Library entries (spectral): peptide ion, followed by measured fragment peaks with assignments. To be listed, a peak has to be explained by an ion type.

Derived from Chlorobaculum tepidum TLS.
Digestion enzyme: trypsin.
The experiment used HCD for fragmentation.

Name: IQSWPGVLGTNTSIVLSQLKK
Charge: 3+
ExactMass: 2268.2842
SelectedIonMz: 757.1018
mzs: [225.123, 242.150, 254.149, 311.172, 329.182, 603.381, 716.465, 815.533, 878.022, 928.618, 1015.651, 1116.702, 1230.740, 1388.808, 1501.890]
intensities: [20, 56, 35, 26, 36, 24, 17, 18, 100, 13, 20, 16, 13, 40, 21]
ann: ["b2-NH3", "b2", "internal PGV", "b3-H2O", "b3", "y5", "y6", "y7", "y17++", "y8", "y9", "y10", "y11", "y13", "y14"]
Probability correct: 99%

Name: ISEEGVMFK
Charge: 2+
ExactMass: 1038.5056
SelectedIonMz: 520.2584
mzs: [201.123, 294.181, 415.184, 425.221, 581.312, 710.354, 839.397, 926.427]
intensities: [19, 32, 64, 35, 24, 27, 42, 100]
ann: ["b2", "y2", "internal EEGV", "y3", "y5", "y6", "y7", "y8"]
Probability correct: 99%